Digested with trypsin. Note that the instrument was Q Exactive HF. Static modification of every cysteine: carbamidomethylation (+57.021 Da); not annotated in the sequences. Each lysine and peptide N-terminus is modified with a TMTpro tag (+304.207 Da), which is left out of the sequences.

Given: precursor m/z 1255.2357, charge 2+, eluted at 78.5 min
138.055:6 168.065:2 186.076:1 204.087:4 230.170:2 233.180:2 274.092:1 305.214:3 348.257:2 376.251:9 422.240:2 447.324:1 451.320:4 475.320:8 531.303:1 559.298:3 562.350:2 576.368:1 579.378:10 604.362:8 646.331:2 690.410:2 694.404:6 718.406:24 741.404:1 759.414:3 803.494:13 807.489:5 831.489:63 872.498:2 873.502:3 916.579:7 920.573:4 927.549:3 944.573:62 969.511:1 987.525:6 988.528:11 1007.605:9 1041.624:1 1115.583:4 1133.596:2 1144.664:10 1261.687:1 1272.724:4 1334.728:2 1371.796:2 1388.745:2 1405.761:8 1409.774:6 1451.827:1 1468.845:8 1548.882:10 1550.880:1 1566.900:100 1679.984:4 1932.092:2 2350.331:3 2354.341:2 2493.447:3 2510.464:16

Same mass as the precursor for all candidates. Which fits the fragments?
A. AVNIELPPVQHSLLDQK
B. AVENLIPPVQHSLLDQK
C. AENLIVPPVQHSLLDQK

B; AVENLIPPVQHSLLDQK. Matches (b and y ions) = 15 for A, 17 for B and 13 for C.

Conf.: 0.99
Fragment ions:
305.21  cleaved tag
348.26  a1
376.25  b1
422.24  int PPVQ
447.32  a2
451.32  y1
475.32  b2
559.30  int PPVQH
562.35  y2-NH3
576.37  a3
579.38  y2
604.36  b3
646.33  int PPVQHS
690.41  a4
694.40  y3
718.41  b4
803.49  a5
807.49  y4
831.49  b5
916.58  a6
920.57  y5
927.55  b6-NH3
944.57  b6
1007.61  y6
1041.62  b7
1144.66  y7
1272.72  y8
1371.80  y9
1451.83  y10-NH3
1468.85  y10
1548.88  y11-NH3